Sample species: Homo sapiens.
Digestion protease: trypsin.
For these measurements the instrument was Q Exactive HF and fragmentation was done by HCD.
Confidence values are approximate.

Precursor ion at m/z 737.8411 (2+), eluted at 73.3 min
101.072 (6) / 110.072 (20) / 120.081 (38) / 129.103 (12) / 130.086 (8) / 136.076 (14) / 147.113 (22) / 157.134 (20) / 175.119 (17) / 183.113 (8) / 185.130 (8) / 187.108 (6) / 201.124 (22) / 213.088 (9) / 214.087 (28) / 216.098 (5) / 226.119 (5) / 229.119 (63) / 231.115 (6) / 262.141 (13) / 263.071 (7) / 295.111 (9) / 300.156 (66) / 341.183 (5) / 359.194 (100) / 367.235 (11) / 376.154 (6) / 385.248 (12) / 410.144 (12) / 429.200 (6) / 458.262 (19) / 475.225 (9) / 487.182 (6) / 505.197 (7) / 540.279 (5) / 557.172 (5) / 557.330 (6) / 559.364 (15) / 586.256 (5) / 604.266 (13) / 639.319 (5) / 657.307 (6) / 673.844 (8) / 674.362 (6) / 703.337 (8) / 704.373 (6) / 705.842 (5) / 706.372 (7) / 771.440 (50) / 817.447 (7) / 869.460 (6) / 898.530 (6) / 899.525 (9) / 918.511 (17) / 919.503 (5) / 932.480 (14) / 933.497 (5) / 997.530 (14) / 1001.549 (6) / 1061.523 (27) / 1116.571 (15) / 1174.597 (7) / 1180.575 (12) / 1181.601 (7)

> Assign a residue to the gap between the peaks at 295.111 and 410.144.
Gap 115.033: aspartate (D), residue mass 115.027.

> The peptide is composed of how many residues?
12 residues in total.

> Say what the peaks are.
175.119: y1 +R
559.364: y5
771.440: y7 +PD
918.511: y8 +F
1180.575: y10 +DM[Oxidation]
295.111: b2 +FM[Oxidation]
410.144: b3 +D
557.172: b4 +M[Oxidation]
1001.549: y9-CH4SO
1116.571: y10-CH4SO
231.115: b2-CH4SO
705.842: precursor-CH4SO^2+
120.081: immonium F

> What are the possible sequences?
FM[Oxidation]DM[Oxidation]FPDASLIR (prob. 0.99)
Looks chimeric with: LDAIEDLM[Oxidation]VVPDK (2+, m/z 737.38): y1 147.113, b2 229.119, y2 262.141, b3 300.156, y3 359.194, y4 458.262, y5 557.330, y6 704.373, y8 932.480, y9 1061.523